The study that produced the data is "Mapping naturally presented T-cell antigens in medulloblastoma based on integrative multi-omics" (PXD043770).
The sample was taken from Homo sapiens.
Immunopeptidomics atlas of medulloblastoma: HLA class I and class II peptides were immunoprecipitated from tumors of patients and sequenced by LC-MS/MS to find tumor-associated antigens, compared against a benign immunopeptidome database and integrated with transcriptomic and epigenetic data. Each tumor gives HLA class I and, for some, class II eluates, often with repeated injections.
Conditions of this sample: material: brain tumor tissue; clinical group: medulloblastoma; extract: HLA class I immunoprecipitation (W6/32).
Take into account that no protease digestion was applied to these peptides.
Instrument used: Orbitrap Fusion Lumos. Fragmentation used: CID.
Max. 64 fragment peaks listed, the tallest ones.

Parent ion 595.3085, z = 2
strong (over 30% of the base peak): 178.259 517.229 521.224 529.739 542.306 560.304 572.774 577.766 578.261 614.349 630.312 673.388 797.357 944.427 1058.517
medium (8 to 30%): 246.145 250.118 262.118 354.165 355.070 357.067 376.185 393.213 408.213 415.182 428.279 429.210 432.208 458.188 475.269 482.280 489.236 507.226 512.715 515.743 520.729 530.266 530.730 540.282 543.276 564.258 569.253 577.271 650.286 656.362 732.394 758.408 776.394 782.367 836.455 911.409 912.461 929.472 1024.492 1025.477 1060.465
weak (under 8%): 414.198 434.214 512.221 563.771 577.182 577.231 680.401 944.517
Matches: {"[Gln->pyro-Glu]-QELYLKGNEL": "99%"}
PTMs: cyclisation to pyroglutamate on the N-terminus | Matched intensity: 32% | Cleavages seen: 8 of 9 | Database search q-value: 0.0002 | Protein match: Platelet glycoprotein Ib alpha chain (GP1BA, P07359) | Protein positions: 143-152 | Protein's organism: Homo sapiens
Ions assigned: y4 (432.208); y5 +K (560.304); y6 +L (673.388); y7 +Y (836.455); y8^2+ +L (475.269); b3 +[Gln->pyro-Glu]-QEL (354.165); b4 +Y (517.229); b5 +L (630.312); b6 +K (758.408); b7^2+ +G (408.213); b8 +N (929.472); b9 +E (1058.517); y4-18 (414.198); y4-17 (415.182); y5-17 (543.276); y6-17 (656.362); a4 (489.236); internal-KGNE (429.210)
Probable co-eluting peptide: NYRDTFFNL (2+), giving y2 (246.145); y3 (393.213); b3 (434.214); y4 (540.282); b5 (650.286); b6 (797.357); y7 (912.461); b7 (944.427)